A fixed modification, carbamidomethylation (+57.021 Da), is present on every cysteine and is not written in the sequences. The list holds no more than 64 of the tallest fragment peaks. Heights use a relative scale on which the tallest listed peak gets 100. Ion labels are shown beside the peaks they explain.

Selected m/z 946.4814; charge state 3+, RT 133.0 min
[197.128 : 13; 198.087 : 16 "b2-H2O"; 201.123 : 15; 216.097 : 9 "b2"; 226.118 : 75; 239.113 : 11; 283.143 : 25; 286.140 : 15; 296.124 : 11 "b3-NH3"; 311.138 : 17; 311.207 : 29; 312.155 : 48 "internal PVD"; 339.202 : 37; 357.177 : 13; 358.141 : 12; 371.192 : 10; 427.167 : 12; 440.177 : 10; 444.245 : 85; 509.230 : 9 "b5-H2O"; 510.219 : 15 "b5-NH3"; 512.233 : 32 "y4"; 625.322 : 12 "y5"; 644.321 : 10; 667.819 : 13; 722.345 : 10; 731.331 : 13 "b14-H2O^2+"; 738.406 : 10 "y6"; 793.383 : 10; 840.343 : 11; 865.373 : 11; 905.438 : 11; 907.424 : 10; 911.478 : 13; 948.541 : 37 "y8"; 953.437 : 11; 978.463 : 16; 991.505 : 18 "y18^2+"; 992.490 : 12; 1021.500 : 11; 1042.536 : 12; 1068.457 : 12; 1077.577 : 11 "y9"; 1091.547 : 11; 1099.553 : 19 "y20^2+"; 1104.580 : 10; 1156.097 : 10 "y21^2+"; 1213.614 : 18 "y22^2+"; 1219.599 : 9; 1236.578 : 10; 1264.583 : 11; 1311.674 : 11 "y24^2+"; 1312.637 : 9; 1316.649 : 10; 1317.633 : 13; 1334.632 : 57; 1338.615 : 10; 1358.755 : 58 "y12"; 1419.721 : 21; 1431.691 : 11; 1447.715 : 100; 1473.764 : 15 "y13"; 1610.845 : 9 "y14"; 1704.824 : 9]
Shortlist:
1. QSPVDIDTATAQHDPALQ(+0.98)PLLISYDK (99%)
Molecular formula: C125H197N31O44 | Error: +3.3 ppm | Bond coverage: 13 of 25

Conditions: Sample source (organism): Mus musculus. The sample: genotype: wild type. Peptides were produced with trypsin as the protease. Mass spectrometer Q Exactive Plus, fragmentation HCD.